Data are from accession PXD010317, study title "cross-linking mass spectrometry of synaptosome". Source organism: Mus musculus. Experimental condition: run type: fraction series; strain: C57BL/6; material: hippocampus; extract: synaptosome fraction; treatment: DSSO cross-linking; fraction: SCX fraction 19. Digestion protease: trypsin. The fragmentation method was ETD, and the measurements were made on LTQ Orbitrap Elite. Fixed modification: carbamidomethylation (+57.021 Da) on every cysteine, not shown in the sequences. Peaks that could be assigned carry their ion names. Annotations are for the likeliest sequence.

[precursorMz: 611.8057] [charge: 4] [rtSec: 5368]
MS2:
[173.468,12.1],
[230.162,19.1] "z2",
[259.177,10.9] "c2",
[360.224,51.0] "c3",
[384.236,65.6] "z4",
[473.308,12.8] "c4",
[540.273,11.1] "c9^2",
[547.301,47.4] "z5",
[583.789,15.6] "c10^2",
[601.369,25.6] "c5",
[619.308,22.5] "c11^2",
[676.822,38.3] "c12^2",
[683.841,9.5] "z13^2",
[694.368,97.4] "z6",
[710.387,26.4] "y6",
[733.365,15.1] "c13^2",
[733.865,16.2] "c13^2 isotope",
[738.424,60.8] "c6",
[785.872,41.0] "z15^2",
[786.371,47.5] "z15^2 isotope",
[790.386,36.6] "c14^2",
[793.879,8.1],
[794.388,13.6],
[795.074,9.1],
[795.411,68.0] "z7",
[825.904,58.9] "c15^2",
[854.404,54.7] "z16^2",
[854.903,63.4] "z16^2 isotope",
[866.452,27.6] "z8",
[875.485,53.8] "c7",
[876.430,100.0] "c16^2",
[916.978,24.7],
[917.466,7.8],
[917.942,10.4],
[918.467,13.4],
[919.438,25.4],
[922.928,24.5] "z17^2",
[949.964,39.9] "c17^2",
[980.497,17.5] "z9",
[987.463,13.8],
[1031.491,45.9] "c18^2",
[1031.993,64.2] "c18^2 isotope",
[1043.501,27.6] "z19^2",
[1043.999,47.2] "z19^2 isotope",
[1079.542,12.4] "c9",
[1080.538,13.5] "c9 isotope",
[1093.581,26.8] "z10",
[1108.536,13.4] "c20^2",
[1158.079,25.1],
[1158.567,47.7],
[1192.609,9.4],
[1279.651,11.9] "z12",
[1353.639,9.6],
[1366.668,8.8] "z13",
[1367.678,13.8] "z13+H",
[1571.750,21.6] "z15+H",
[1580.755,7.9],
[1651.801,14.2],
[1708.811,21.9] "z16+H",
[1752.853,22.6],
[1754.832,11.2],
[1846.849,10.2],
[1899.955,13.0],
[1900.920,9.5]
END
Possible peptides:
#1 QLTLQHHM[Oxidation]GSADLNATFYGPVK: 0.99
Modified residues: oxidation on M8
Mass error: -0.7 ppm
Bonds covered: 17 of 21